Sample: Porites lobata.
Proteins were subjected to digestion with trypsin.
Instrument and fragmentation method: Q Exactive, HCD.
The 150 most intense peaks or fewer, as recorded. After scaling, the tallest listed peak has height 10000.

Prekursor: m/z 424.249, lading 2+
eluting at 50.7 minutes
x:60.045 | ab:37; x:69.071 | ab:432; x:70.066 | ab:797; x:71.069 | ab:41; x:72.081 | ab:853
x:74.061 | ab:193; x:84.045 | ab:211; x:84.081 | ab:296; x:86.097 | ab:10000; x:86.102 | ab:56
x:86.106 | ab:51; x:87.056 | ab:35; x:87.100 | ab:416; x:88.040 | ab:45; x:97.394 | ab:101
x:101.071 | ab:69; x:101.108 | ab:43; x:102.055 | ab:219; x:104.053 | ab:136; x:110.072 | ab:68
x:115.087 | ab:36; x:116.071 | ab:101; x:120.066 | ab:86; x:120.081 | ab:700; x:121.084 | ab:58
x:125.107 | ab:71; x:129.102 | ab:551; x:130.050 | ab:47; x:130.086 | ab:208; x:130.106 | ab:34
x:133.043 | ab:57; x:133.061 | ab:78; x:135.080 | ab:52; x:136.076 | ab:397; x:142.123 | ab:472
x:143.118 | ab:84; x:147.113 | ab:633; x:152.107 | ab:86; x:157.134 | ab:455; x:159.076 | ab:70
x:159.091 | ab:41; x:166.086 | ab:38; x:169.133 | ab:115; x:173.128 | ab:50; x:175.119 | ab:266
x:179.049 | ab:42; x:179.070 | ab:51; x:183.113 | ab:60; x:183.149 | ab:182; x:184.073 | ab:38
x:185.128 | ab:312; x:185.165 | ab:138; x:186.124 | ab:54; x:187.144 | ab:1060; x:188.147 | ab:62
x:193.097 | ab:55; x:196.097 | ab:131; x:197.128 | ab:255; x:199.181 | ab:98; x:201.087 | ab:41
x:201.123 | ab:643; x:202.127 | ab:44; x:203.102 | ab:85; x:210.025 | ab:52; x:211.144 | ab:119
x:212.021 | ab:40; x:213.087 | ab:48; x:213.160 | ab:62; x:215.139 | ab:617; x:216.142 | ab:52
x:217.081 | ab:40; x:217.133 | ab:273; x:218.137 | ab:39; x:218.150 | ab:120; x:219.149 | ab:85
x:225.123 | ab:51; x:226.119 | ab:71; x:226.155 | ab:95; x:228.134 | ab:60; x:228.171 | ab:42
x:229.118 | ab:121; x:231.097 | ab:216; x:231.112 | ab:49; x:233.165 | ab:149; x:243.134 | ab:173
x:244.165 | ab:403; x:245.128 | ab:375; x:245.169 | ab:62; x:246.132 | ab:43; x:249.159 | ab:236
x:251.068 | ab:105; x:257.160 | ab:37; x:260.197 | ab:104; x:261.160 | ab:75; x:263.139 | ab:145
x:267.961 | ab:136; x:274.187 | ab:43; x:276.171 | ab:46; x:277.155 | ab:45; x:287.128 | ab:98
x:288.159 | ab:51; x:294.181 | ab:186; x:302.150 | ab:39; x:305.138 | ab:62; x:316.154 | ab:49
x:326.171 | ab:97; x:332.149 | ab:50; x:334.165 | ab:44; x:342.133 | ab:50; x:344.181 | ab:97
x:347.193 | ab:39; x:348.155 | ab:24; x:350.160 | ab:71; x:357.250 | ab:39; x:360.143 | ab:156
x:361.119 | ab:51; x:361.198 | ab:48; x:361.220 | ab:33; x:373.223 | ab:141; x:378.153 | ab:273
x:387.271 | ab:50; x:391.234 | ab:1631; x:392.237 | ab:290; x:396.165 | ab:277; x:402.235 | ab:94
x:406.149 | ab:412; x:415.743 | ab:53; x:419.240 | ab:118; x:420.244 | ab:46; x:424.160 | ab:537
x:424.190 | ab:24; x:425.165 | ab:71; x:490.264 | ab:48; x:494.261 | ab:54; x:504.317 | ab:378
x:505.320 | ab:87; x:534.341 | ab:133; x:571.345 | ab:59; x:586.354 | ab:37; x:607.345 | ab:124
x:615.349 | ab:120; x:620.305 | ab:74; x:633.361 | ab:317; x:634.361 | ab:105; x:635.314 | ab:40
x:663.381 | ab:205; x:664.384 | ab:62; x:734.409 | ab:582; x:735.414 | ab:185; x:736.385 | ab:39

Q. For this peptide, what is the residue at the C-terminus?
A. Lysine, i.e. K.

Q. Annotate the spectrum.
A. 147.113 is y1 +K; 294.181 is y2 +F; 391.234 is y3 +P; 504.317 is y4 +L; 633.361 is y5 +E; 734.409 is y6 +T; 215.139 is b2 +IT; 344.181 is b3 +E; 129.102 is y1-H2O; 130.086 is y1-NH3; 276.171 is y2-H2O; 277.155 is y2-NH3; 373.223 is y3-H2O; 615.349 is y5-H2O; 197.128 is b2-H2O; 326.171 is b3-H2O; 187.144 is a2; 183.149 is LP-CO internal; 203.102 is TE-CO internal; 211.144 is LP internal; 213.087 is TE-H2O internal; 217.133 is PF-CO internal; 225.123 is EL-H2O internal; 231.097 is TE internal; 243.134 is EL internal; 245.128 is PF internal; 70.066 is imm(P); 74.061 is imm(T); 84.045 is imm(E-H2O); 84.081 is imm(K-NH3); 86.097 is imm(L/I); 101.108 is imm(K); 102.055 is imm(E); 120.081 is imm(F); 71.069 is imm(P) M+1; 121.084 is imm(F) M+1; 130.106 is y1-H2O M+1; 188.147 is a2 M+1; 216.142 is b2 M+1; 218.137 is PF-CO internal M+1; 246.132 is PF internal M+1; 392.237 is y3 M+1; 505.320 is y4 M+1; 634.361 is y5 M+1; 735.414 is y6 M+1

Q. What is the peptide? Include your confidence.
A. ITELPFK
How sure: high
Next best: none close

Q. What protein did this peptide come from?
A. Nuclear transport factor 2 (PLOB_00044638, A0ABN8PMC0), residues 54 to 60.